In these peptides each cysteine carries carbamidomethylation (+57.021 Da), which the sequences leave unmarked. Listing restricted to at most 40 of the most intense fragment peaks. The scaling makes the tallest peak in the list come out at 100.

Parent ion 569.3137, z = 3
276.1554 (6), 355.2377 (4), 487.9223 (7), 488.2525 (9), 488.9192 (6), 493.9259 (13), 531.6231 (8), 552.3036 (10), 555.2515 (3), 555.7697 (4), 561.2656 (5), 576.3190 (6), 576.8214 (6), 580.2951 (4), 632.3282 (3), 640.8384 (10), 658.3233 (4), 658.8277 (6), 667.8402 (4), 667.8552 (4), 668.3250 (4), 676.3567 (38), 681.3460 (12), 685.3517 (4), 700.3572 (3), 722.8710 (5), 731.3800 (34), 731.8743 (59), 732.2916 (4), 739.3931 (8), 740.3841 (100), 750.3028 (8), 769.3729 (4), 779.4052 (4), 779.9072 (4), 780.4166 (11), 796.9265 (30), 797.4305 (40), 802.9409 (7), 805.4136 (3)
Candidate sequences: {"LIQAEKDKVEYLEK": 0.50, "LLQAEKDKVEYLEK": 0.50}
Assigned peaks, assuming the first:
276.1554 6 y2
355.2377 4 b3
487.9223 7 none
488.2525 9 none
488.9192 6 none
493.9259 13 y12³⁺
531.6231 8 y13³⁺
552.3036 10 y4
555.2515 3 none
555.7697 4 none
561.2656 5 none
576.3190 6 y9²⁺
576.8214 6 y9²⁺ iso1
580.2951 4 none
632.3282 3 y10-NH3²⁺
640.8384 10 y10²⁺
658.3233 4 none
658.8277 6 none
667.8402 4 y11-NH3²⁺
667.8552 4 none
668.3250 4 none
676.3567 38 y11²⁺
681.3460 12 y5
685.3517 4 none
700.3572 3 none
722.8710 5 none
731.3800 34 y12-H2O²⁺
731.8743 59 y12-NH3²⁺
732.2916 4 none
739.3931 8 none
740.3841 100 y12²⁺
750.3028 8 none
769.3729 4 none
779.4052 4 none
779.9072 4 none
780.4166 11 y6
796.9265 30 y13²⁺
797.4305 40 y13²⁺ iso1
802.9409 7 none
805.4136 3 none

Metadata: Taxonomy: Flavobacterium sp. F52. Experimental condition: material: whole cells; medium: minimal A medium with glucose. Digest: trypsin. Source instrument: Orbitrap Fusion.